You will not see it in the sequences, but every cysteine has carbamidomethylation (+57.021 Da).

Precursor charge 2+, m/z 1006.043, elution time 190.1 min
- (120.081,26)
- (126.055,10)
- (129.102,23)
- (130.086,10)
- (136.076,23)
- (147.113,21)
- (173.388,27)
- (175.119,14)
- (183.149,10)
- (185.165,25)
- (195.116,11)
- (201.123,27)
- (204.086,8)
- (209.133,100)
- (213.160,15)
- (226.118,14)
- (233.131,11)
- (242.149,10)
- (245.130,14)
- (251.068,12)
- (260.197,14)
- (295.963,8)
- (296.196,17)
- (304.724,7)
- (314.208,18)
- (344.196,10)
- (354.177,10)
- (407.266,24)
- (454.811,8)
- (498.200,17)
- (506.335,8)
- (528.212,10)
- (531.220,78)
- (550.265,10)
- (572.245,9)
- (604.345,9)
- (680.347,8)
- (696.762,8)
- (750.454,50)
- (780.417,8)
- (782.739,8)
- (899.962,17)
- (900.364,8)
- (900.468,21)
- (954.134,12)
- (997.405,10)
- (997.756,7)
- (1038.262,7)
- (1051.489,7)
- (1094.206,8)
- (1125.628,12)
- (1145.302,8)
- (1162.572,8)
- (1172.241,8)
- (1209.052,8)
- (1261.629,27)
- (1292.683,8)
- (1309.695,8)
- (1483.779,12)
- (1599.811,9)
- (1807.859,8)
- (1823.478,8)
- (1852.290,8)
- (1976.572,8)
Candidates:
#1 LVTVDDDKDFIPFVFIK (uncertain, 50%)
#2 LVTVDDDKDFLPFVFIK (uncertain, 50%)
Observed mass: 2010.071 Da
Fragment ions (first sequence): 120.081: Imm-F; 129.102: y1-H2O; 130.086: y1-NH3; 147.113: y1; 185.165: a2; 213.160: b2; 260.197: y2; 296.196: b3-H2O; 314.208: b3; 344.196: internal PFV; 407.266: y3; 506.335: y4; 604.345: internal PFVFI; 750.454: y6; 899.962: y15^2; 900.468: y15^2+i; 1125.628: y9; 1261.629: b11; 1483.779: y12

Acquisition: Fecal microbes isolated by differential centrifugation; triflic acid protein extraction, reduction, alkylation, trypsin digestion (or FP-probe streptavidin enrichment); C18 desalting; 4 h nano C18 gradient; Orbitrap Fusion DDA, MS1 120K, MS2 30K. Conditions of this sample: organism: human gut microbiota; material: fecal microbes (stool). Enzymatic digestion was performed using trypsin. Spectra were recorded on Orbitrap Fusion using HCD fragmentation.